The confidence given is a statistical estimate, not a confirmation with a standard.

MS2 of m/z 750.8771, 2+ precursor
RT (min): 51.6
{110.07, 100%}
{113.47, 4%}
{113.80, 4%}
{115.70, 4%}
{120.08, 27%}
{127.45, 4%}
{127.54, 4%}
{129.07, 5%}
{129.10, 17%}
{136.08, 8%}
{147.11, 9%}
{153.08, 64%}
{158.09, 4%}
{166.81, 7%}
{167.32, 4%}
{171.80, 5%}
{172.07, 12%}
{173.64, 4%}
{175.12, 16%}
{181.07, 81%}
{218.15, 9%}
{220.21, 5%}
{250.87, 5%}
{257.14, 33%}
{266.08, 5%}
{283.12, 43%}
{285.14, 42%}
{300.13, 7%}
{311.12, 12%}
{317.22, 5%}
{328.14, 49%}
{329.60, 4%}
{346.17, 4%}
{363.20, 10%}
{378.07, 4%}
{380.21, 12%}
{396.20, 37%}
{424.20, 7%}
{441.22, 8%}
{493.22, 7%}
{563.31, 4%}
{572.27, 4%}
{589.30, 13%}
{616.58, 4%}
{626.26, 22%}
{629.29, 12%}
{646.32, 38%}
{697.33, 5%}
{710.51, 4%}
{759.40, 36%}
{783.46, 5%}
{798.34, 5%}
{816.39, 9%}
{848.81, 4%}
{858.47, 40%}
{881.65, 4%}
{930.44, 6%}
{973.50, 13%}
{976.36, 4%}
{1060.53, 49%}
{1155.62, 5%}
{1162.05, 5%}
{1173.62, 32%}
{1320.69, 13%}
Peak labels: 175.12 y1 +R; 363.20 y3 +TS; 589.30 y5 +PE; 646.32 y6 +G; 759.40 y7 +L; 858.47 y8 +V; 973.50 y9 +D; 1060.53 y10 +S; 1173.62 y11 +L; 1320.69 y12 +F; 181.07 b1 +[+43.0058]-H; 328.14 b2 +F; 441.22 b3 +L; 158.09 y1-NH3; 346.17 y3-NH3; 572.27 y5-NH3; 629.29 y6-NH3; 153.08 a1; 110.07 immonium H; 120.08 immonium F
Interpretation: [+43.0058]-HFLSDVLGPETSR, probability 99%
Formula: C65H101N19O22; Precursor mass error: +1.9 ppm; Bond coverage: 10 of 12; Taxon: Homo sapiens; Measured neutral mass: 1499.740 Da; Order not fixed by the main ion series: P9-E10, T11-S12

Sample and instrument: Species: Homo sapiens. The sample: clinical group: histologically normal; time: adult; material: monocytes; extract: basic reversed-phase peptide fractionation; method: basic reversed-phase fractionation, LTQ Orbitrap Velos; fraction: 22. The peptide ions were fragmented by HCD.